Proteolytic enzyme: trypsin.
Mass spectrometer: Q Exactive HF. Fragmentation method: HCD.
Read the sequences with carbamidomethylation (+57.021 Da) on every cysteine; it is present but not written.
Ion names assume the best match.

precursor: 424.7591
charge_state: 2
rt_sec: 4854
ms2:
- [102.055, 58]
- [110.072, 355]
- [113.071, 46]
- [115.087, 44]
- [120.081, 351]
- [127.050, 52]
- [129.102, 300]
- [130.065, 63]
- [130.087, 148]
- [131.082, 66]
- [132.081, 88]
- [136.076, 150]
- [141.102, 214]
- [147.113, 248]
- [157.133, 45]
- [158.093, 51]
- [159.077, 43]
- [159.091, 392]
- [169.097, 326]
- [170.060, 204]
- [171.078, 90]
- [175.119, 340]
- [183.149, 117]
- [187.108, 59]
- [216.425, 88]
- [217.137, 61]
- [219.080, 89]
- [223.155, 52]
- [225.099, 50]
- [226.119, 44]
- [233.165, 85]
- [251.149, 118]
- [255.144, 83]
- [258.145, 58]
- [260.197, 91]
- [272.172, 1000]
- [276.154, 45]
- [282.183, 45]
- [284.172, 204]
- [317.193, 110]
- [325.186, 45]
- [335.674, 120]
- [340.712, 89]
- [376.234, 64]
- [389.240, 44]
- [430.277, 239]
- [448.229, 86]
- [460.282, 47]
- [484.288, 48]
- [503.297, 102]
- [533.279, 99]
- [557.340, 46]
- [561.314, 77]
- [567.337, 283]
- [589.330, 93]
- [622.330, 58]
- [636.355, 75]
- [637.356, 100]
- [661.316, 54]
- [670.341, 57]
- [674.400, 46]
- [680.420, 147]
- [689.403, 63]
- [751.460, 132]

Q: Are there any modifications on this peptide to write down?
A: No modification to report.

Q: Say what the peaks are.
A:
175.119  y1
317.193  y3
430.277  y4
567.337  y5
284.172  y5^2
680.420  y6
340.712  y6^2
751.460  y7
376.234  y7^2
169.097  b2
282.183  b3
674.400  b7
158.093  y1-NH3
141.102  a2
110.072  H immonium

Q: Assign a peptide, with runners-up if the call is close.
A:
#1 PALHIAAR (secure)

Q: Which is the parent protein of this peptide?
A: Ankyrin-1 (ANK1, P16157), residues 175 to 182; the same sequence is also encoded elsewhere (other genes: 2).